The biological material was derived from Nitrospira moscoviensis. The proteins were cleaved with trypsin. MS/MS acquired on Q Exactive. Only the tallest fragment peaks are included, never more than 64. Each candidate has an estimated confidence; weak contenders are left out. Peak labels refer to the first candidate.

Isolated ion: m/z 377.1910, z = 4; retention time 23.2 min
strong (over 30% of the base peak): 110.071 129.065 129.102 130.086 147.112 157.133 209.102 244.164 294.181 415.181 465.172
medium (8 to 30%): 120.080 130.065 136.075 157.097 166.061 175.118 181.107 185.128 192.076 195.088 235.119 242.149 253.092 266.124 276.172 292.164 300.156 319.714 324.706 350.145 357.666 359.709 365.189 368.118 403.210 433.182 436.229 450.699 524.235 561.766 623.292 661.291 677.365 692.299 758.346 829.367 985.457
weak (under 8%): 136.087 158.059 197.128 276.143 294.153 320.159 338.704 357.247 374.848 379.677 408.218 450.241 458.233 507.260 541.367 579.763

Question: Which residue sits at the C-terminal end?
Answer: K = lysine.

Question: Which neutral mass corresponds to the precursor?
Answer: Result 1504.735 Da; calc: (m/z − 1.00728) × 4.

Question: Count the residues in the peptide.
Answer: Its length is 15 residues.

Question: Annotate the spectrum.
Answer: y1 +K (147.112) | y2 +F (294.181) | y4 +DD (524.235) | y5 +H (661.291) | y6 +P (758.346) | y6++ (379.677) | y10++ (561.766) | y10+++ (374.848) | b2 +AG (129.065) | b8 (677.365) | y1-H2O (129.102) | y1-NH3 (130.086) | y2-H2O (276.172) | GAI internal (242.149) | AHG internal (266.124) | HGV internal (294.153) | PHD internal (350.145) | AHGV internal (365.189) | HDD internal (368.118) | PHDD internal (465.172) | Imm-H (110.071) | Imm-F (120.080)

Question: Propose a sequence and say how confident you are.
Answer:
1. AGAIAHGVAPHDDFK [0.99]

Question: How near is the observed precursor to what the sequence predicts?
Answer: The m/z should be 377.1928 in theory, so the error is -4.9 ppm.

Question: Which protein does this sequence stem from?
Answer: Appr-1-p processing enzyme family protein (NITMOv2_0033, A0A0K2G7B8), residues 14 to 28.